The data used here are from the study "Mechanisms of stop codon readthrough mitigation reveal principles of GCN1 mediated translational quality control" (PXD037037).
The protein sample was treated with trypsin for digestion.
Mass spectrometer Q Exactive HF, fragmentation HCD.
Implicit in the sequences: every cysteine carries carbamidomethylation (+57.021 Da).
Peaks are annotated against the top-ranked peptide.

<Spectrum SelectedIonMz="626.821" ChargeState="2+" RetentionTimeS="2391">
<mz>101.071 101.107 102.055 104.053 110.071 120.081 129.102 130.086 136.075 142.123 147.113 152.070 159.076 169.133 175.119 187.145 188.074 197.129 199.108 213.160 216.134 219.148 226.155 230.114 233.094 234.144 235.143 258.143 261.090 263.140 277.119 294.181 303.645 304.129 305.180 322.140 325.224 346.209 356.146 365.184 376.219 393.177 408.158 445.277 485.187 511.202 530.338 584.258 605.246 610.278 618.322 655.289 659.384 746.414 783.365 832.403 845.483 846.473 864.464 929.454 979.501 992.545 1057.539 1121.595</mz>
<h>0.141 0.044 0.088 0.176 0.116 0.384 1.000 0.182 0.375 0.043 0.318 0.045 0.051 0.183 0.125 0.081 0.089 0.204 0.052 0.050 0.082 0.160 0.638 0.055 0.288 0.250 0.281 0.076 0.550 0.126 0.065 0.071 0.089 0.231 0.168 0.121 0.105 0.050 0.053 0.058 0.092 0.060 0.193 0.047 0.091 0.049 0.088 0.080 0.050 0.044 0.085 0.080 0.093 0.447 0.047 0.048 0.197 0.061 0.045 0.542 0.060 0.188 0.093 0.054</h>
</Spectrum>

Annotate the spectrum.
101.07 immonium Q
101.11 immonium K
102.06 immonium E
104.05 immonium M
120.08 immonium F
129.10 y1-H2O
130.09 y1-NH3
147.11 y1
233.09 a2
261.09 b2
408.16 b3
530.34 y4
659.38 y5
746.41 y6
845.48 y7
992.55 y8
1121.60 y9

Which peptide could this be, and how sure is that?
MEFVSEVQRK - 0.99

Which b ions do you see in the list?
b2 and b3.

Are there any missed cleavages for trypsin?
Missed cleavages: 1; C-terminal to R9.